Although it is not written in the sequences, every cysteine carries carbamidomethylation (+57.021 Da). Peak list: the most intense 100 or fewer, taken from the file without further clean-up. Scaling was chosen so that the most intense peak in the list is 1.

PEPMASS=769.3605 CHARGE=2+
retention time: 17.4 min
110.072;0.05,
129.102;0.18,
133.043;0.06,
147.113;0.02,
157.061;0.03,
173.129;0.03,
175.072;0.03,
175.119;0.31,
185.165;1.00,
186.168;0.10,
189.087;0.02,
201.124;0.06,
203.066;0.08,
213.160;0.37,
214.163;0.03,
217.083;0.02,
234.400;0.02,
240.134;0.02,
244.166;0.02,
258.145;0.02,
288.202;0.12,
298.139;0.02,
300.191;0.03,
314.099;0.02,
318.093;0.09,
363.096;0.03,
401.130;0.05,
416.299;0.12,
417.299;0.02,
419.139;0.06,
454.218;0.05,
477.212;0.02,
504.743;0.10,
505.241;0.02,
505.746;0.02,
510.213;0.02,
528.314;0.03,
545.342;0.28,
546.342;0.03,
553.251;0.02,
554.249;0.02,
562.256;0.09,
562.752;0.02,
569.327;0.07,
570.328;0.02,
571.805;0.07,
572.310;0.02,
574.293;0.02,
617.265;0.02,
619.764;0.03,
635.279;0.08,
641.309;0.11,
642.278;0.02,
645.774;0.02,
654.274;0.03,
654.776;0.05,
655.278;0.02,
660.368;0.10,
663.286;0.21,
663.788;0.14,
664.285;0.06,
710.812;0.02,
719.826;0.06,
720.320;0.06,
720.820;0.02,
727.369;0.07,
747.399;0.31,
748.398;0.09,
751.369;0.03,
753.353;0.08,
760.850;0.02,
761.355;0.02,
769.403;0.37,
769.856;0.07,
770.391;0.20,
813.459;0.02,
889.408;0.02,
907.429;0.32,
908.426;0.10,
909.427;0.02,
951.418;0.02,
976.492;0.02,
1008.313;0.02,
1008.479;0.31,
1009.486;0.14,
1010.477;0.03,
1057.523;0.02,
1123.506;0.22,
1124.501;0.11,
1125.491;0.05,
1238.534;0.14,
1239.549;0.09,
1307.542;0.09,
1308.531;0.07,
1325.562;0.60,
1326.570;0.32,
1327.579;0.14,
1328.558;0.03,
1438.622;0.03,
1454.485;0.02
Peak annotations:
y1 175.12
y2 288.20
y3 416.30
y4 545.34
y5 660.37
y6 747.40
y7 907.43
y7^2 454.22
y8 1008.48
y8^2 504.74
y9 1123.51
y9^2 562.26
y10 1238.53
y10^2 619.76
y11 1325.56
y11^2 663.29
y12^2 719.83
b2 213.16
b3 300.19
y4-NH3 528.31
y9-H2O^2 553.25
y11-H2O 1307.54
y11-H2O^2 654.27
y11-NH3^2 654.78
a2 185.17
p-NH3^2 760.85
int LS-CO 173.13
int SD-CO 175.07
int DT-CO 189.09
int LS 201.12
int SD 203.07
int DT 217.08
int EK-H2O 240.13
int EK 258.15
int SDD 318.09
int CSD 363.10
int SDDT 419.14
imm C(cam) 133.04
a2 iso1 186.17
b2 iso1 214.16
y3 iso1 417.30
y8^2 iso1 505.24
y8^2 iso2 505.75
y4 iso1 546.34
y9^2 iso1 562.75
y11-NH3^2 iso1 655.28
y11^2 iso1 663.79
y11^2 iso2 664.29
y6 iso1 748.40
p-NH3^2 iso1 761.36
y7 iso1 908.43
y7 iso2 909.43
y8 iso1 1009.49
y9 iso1 1124.50
y11 iso1 1326.57
y11 iso2 1327.58
Suggested sequence: VLSDDTCSDEKIR (prob. 99%)
PTMs: only the fixed ones | Molecular formula: C61H104N18O26S | Calculated monoisotopic mass: 1536.7090 Da | Precursor error: -1.7 ppm | Bonds covered: 12 of 12 | Protein match: Transitional endoplasmic reticulum ATPase (VCP, P55072) | Taxon: Homo sapiens | Neutral mass: 1536.706 Da | Stretches of unproven order: none

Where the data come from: Organism(s): Homo sapiens. Frag. method: HCD.